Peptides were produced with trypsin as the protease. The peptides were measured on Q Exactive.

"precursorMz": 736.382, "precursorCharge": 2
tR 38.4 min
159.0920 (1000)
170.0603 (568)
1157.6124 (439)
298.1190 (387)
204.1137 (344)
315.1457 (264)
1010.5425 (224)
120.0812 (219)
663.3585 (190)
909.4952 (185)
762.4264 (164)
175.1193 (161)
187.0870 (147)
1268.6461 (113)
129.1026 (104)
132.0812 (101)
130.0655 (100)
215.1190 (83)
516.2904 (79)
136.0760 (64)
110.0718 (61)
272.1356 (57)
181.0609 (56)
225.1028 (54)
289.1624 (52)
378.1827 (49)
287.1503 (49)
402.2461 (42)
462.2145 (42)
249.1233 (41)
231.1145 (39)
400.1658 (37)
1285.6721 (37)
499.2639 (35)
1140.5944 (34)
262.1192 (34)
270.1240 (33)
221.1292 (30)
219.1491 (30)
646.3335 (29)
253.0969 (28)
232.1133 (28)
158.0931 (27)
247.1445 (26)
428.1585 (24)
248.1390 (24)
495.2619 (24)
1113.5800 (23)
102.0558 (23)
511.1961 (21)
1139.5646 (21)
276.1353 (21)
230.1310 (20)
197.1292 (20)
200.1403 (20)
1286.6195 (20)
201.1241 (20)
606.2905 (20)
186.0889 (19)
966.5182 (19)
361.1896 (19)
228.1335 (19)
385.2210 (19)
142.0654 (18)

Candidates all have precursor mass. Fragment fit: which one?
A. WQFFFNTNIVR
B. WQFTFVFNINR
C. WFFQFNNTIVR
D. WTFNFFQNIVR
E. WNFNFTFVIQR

WQFTFVFNINR, choice B.

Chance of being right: 99%
Identified fragments: 159.0920 immonium W, 1157.6124 y9, 298.1190 b2-NH3, 315.1457 b2, 1010.5425 y8, 120.0812 immonium F, 663.3585 y5, 909.4952 y7, 762.4264 y6, 175.1193 y1, 1268.6461 y10-NH3, 516.2904 y4, 272.1356 y2-NH3, 289.1624 y2, 287.1503 a2, 402.2461 y3, 462.2145 b3, 249.1233 internal-FT, 231.1145 internal-FT-H2O, 1285.6721 y10, 499.2639 y4-NH3, 1140.5944 y9-NH3, 262.1192 internal-FN, 221.1292 internal-FT-CO, 219.1491 internal-FV-CO, 646.3335 y5-NH3, 158.0931 y1-NH3, 247.1445 internal-FV, 248.1390 internal-QF-CO, 495.2619 internal-FTFV, 276.1353 internal-QF, 200.1403 internal-NI-CO, 361.1896 internal-VFN, 228.1335 internal-NI, 385.2210 y3-NH3